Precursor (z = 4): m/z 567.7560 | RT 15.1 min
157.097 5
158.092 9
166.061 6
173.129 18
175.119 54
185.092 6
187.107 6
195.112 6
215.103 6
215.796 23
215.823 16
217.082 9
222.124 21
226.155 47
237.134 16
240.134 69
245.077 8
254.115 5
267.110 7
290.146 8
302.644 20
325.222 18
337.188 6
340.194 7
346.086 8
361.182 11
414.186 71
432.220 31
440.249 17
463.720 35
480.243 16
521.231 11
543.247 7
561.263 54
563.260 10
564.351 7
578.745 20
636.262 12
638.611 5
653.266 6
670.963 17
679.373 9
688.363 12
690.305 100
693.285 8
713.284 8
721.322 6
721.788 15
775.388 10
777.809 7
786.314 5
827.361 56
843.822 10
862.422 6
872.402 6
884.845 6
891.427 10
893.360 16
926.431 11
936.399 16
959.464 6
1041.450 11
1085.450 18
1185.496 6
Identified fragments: 158.092 y1-NH3, 175.119 y1, 187.107 int VD-CO, 215.103 int VD, 217.082 int DE-CO, 226.155 int KP, 237.134 int VH, 240.134 b2-H2O, 245.077 int DE, 267.110 int HE, 290.146 y2, 325.222 int PKV, 337.188 b3-H2O, 340.194 b6-H2O 2+, 346.086 int DDD, 361.182 y3, 414.186 y7 2+, 432.220 y4, 440.249 int PKVD, 463.720 y8 2+, 521.231 y9 2+, 543.247 y5-H2O, 561.263 y5, 563.260 p-H2O 4+, 564.351 b5-H2O, 578.745 y10 2+, 636.262 y11 2+, 638.611 y17 3+, 670.963 y18 3+, 679.373 b6-H2O, 690.305 y6, 693.285 y12 2+, 713.284 y13-NH3 2+, 721.322 b13 2+, 721.788 y13 2+, 777.809 y14-NH3 2+, 786.314 y14 2+, 827.361 y7, 843.822 y15 2+, 884.845 y16-NH3 2+, 893.360 y16 2+, 926.431 y8, 1041.450 y9
Likeliest peptide: EKPKVDEGNDDDVHEEAADR
Match probability: 0.99
Elemental formula: C91H142N28O40
Error: +0.5 ppm
From protein: Hsp90 chaperone protein kinase-targeting subunit (EmuJ_000920400, A0A068YH70)
Species: Echinococcus multilocularis
Observed mass: 2266.995 Da
Residues the ladder does not order: E1-K2

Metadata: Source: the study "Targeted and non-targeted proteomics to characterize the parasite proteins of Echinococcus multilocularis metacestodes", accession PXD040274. Sample: Echinococcus multilocularis. Sample details: material: metacestode vesicle tissue; method: nanoLC C18, Q Exactive, data-dependent label-free. Protein digestion was performed with trypsin. Fragmentation method: HCD.